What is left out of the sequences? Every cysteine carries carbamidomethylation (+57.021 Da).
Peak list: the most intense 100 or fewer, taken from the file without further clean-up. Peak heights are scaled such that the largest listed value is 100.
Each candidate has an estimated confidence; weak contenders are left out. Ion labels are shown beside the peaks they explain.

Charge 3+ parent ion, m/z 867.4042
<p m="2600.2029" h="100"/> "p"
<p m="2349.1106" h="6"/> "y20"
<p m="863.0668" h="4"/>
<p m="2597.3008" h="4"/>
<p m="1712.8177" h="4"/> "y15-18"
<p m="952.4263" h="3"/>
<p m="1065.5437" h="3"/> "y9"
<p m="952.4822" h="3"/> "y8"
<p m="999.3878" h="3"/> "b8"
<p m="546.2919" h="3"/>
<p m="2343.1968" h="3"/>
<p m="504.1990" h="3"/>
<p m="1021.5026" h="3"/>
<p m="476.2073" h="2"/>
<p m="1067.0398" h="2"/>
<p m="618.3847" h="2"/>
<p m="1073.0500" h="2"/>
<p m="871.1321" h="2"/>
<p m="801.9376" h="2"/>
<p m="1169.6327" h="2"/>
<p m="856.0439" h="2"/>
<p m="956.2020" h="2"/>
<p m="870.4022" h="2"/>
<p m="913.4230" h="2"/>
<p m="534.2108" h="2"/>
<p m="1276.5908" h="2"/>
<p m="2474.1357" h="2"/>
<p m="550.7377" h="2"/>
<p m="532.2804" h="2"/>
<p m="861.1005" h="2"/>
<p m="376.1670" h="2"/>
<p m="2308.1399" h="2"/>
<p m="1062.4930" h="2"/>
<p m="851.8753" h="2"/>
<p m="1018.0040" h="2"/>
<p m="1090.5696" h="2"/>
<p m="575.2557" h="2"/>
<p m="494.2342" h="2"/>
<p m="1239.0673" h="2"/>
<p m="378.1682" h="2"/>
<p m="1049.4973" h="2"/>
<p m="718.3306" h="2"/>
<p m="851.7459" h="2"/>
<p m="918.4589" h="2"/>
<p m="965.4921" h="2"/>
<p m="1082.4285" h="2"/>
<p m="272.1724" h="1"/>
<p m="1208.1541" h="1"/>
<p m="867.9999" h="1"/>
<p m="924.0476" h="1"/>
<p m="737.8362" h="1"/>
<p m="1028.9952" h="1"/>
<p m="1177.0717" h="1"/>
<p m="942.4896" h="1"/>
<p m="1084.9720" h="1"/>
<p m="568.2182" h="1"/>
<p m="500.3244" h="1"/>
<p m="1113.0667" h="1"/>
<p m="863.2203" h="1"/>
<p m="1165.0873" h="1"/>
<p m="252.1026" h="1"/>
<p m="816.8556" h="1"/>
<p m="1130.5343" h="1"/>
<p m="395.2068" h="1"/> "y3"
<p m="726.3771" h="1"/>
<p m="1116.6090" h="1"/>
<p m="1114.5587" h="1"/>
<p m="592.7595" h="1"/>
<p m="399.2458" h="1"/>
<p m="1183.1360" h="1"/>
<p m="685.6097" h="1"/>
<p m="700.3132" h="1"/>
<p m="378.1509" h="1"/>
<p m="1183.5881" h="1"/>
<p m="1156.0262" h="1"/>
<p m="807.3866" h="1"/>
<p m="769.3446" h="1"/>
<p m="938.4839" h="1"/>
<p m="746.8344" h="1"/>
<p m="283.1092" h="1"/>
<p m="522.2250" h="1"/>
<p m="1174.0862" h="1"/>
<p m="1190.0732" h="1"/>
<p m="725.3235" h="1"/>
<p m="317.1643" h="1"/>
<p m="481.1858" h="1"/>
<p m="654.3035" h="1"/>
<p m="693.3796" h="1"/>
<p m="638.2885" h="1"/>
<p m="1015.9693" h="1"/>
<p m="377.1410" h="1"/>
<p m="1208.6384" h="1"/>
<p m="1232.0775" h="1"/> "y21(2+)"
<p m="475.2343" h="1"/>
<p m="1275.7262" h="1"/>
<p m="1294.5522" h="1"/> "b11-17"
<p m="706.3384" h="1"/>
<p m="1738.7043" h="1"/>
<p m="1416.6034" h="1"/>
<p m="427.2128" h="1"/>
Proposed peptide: HNWEAMTEAIQSHIGSLNWGYR
Match confidence: fairly confident, 90%
Competing matches: n/a
Calculated monoisotopic mass: 2599.2026 Da; Mass error: -4.6 ppm; Matched intensity: 46%; Bonds covered: 6 of 21; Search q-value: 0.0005; Protein: Thioredoxin reductase 3 (Txnrd3, Q99MD6); Protein positions: 249-270; Observed mass: 2599.191 Da

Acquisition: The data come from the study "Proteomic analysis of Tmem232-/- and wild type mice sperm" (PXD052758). Sample origin: Mus musculus. Sample conditions: material: sperm from caudal epididymis; time: 8 weeks old; multiplexed genotypes: Tmem232 knockout and wild type. Protease for the digest: trypsin. Data acquired on timsTOF Pro. Multiply charged fragments may be listed at their singly charged m/z, since the data were charge-deconvoluted.